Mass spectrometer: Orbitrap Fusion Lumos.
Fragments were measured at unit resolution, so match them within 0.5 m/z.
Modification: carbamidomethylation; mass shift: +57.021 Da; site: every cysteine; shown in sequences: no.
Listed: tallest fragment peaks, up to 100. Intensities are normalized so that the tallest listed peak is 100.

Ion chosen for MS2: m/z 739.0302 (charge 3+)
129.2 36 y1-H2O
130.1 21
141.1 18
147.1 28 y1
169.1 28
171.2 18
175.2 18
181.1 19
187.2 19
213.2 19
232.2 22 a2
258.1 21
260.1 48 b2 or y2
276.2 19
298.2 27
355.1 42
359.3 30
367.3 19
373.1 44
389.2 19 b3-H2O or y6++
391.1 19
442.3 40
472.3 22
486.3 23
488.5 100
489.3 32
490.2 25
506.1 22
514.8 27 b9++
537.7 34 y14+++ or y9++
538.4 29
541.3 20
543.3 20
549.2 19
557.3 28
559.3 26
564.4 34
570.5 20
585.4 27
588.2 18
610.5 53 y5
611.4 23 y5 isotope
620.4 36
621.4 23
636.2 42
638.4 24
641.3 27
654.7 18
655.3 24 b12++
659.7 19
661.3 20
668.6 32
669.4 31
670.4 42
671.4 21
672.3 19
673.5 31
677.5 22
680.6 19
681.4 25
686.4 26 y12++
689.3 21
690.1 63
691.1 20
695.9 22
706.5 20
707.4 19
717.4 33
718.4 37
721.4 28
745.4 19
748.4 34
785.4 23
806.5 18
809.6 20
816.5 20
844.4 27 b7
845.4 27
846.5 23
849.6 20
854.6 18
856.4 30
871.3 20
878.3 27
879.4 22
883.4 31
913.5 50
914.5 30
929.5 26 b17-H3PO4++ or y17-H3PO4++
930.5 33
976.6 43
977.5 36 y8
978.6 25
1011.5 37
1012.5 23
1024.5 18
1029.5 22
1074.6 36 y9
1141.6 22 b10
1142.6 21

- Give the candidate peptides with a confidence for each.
  #1 VCFAQHTPSLPAES[+79.9663]PRPLK (99%)

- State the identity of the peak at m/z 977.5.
  Ion: y8. m/z: 977.5. Corresponds to the last 8 residues (AESPRPLK), charge 1+.

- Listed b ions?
  b7, b9, b10 and b12.

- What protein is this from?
  H(+)/Cl(-) exchange transporter 3 (CLCN3, P51790), residues 732 to 750.

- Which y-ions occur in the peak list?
  y1, y5, y8, y9 and y12.